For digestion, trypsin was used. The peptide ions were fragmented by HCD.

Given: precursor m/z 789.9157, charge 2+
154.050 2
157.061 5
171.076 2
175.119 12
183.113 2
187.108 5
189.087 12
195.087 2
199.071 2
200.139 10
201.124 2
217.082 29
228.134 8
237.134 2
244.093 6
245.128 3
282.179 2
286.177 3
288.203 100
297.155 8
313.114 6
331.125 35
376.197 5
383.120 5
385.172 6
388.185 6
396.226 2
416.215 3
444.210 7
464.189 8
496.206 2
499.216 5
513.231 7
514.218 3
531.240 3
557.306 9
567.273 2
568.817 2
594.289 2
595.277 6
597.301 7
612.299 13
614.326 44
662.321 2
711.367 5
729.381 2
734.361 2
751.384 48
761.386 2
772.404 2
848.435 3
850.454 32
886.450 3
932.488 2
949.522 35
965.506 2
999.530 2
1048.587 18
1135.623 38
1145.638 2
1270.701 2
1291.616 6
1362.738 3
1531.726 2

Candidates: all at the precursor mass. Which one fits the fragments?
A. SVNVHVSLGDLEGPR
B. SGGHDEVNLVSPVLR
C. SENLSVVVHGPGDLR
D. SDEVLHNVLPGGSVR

The answer is C. Matched b and y ions: 2 for A, 3 for B, 18 for C and 1 for D.

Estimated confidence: almost certain
Fragment matches: y1 = 175.119, internal-LS-H2O = 183.113, internal-SV = 187.108, a2 = 189.087, internal-HG = 195.087, b2-H2O = 199.071, internal-NL-CO = 200.139, internal-LS = 201.124, b2 = 217.082, internal-NL = 228.134, internal-VH = 237.134, internal-EN = 244.093, internal-SVV = 286.177, y2 = 288.203, b3-H2O = 313.114, b3 = 331.125, y7++ = 376.197, a4 = 416.215, b4 = 444.210, b5-H2O = 513.231, b5-NH3 = 514.218, b5 = 531.240, y5 = 557.306, y6-NH3 = 597.301, b6-H2O = 612.299, y6 = 614.326, b7-H2O = 711.367, b7 = 729.381, y7-NH3 = 734.361, y7 = 751.384, y8 = 850.454, y9-NH3 = 932.488, y9 = 949.522, b9 = 965.506, y10 = 1048.587, y11 = 1135.623, b13 = 1291.616, y13 = 1362.738